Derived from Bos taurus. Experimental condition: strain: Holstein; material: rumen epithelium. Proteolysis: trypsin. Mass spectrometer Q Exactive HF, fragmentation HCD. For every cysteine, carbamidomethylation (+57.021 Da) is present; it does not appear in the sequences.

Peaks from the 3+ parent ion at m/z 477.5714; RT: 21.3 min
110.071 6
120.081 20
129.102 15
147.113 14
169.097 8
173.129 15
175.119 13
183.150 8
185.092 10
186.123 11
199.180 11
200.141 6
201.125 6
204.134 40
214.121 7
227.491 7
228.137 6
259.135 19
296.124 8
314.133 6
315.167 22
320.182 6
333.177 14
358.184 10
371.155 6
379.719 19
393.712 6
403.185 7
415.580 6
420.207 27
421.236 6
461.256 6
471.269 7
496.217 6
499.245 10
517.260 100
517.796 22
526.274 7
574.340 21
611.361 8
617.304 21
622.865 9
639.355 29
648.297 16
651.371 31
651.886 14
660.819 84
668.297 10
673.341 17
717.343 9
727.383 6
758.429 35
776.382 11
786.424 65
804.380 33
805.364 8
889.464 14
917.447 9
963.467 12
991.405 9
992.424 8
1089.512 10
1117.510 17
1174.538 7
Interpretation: VNLIGEHTDYNR 0.90
PTMs: none
Molecular formula: C61H95N19O21
Calculated monoisotopic mass: 1429.6950 Da
Mass error: -1.8 ppm
Bonds covered: 5 of 11
Species: Bos taurus
Measured neutral mass: 1429.692 Da
Residues the ladder does not order: V1-N2, G5-E6, T8-N11
Ion assignments: 110.071 imm H, 175.119 y_1+, 186.123 a_2+, 214.121 b_2+, 403.185 y_6++, 496.217 y_8++, 668.297 y_5+, 805.364 y_6+, 991.405 y_8+